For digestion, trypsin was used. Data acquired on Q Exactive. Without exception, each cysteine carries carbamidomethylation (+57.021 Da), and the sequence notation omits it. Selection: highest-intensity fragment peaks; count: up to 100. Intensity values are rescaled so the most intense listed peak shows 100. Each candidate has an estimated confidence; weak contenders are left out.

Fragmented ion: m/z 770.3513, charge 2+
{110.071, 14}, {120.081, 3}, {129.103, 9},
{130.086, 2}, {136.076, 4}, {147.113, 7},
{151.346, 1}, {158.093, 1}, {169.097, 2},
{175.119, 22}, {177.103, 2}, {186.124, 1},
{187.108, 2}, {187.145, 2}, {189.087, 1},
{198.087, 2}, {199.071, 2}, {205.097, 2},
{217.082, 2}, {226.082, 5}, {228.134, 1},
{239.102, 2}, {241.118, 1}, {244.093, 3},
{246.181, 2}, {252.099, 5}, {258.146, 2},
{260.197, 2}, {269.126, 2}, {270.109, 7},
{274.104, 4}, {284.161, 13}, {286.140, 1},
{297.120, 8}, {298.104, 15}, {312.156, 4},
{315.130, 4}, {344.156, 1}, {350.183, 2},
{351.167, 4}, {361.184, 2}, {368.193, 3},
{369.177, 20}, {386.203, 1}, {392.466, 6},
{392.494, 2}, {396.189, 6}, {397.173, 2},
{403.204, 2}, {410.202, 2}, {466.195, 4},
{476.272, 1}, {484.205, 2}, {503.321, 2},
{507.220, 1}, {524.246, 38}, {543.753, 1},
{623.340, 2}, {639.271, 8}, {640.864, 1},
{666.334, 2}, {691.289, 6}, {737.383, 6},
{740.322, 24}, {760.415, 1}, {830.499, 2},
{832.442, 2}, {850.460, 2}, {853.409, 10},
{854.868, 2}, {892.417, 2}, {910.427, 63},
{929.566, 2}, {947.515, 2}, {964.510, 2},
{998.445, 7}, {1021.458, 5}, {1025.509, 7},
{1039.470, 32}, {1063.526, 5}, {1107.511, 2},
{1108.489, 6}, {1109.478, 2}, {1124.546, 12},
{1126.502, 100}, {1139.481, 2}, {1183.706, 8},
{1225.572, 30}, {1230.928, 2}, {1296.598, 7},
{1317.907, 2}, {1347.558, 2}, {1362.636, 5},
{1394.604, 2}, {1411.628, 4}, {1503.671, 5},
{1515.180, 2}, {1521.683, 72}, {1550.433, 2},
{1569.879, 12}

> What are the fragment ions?
1126.502 → y10
910.427 → y8
524.246 → y4
1039.470 → y9
1225.572 → y11
740.322 → y6
175.119 → y1
298.104 → b3-NH3
853.409 → y7
639.271 → y5
297.120 → b3-H2O
998.445 → b10-H2O
1296.598 → y12
396.189 → b4-H2O
1108.489 → y10-H2O
1021.458 → y9-H2O
226.082 → b2-H2O
315.130 → b3
1411.628 → y13
136.076 → immonium Y
274.104 → internal SEG
244.093 → b2
217.082 → internal SE
361.184 → y3
397.173 → b4-NH3
1394.604 → y13-NH3
1109.478 → y10-NH3
484.205 → b5-NH3
258.146 → internal AVS
892.417 → y8-H2O
199.071 → internal SE-H2O
187.108 → internal VS
169.097 → internal VS-H2O
189.087 → internal SE-CO
344.156 → y3-NH3
286.140 → internal N[+0.9840]AV
158.093 → y1-NH3
507.220 → y4-NH3

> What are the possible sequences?
QN[+0.9840]AVSEGLTDYADR - near certain